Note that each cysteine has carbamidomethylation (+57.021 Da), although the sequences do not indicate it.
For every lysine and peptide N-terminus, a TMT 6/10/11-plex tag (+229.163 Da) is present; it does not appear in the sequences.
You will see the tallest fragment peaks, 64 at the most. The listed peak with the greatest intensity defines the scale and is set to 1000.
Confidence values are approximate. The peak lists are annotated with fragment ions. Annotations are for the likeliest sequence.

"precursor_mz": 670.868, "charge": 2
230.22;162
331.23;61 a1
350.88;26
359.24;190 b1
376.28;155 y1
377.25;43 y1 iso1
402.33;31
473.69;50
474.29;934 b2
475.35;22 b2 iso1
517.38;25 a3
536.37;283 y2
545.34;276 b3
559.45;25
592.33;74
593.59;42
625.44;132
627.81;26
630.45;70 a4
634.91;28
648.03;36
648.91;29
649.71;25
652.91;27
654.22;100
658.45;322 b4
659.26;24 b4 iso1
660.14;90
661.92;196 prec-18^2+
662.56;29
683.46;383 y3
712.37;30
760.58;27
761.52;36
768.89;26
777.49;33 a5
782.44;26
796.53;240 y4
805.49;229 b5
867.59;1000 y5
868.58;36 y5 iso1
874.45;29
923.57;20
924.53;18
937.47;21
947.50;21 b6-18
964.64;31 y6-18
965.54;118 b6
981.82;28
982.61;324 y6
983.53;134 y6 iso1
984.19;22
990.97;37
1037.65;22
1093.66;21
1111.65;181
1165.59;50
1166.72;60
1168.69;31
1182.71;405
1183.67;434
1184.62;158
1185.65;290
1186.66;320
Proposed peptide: EDALFCK
Estimated probability: 99%
Modifications: only the fixed ones
Explained intensity: 61%
Backbone bonds with an ion: 6 of 6
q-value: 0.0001
Organism: Homo sapiens

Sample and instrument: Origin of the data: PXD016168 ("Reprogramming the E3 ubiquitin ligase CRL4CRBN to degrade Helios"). Biological source: Homo sapiens. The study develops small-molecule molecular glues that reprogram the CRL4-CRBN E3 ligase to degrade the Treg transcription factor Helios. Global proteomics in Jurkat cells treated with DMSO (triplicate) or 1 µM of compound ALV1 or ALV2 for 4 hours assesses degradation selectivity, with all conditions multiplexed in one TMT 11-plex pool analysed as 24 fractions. Sample conditions: run type: fraction series; strain: Jurkat; material: cells; health: T-cell acute lymphoblastic leukemia cell line; time: 4 hours; tmt channels: vehicle (DMSO) x3, ALV1 1 µM, ALV2 1 µM; fraction: 14. Protease for the digest: trypsin. Instrument: Orbitrap Fusion Lumos (fragmentation by CID). Fragment masses are of low resolution, good to about 0.5 m/z.